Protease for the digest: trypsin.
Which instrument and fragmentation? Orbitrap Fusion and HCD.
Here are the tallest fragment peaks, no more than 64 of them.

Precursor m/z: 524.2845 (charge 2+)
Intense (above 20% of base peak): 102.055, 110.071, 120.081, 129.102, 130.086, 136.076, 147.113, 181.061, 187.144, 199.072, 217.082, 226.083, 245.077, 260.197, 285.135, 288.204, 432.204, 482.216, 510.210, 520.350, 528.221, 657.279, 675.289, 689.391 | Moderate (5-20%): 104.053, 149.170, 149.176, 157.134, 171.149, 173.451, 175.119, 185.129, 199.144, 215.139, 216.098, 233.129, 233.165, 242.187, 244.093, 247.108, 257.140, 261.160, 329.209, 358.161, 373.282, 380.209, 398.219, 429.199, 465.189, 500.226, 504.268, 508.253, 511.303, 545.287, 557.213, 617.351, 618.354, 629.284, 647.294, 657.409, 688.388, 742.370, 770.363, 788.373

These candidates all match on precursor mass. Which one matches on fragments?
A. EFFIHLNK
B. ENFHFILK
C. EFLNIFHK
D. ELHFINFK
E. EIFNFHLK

Final answer: B, ENFHFILK.

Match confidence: confident
Fragment assignments:
102.055 → a1
110.071 → immonium H
120.081 → immonium F
129.102 → y1-H2O
130.086 → y1-NH3
147.113 → y1
216.098 → a2
226.083 → b2-H2O
233.165 → FI-CO internal
242.187 → y2-H2O
244.093 → b2
257.140 → FH-CO internal
260.197 → y2
261.160 → FI internal
285.135 → FH internal
329.209 → y5++
373.282 → y3
398.219 → HFI internal
432.204 → FHF internal
500.226 → a4
510.210 → b4-H2O
511.303 → HFIL internal
520.350 → y4
528.221 → b4
545.287 → FHFI internal
647.294 → a5
657.279 → b5-H2O
657.409 → y5
675.289 → b5
770.363 → b6-H2O
788.373 → b6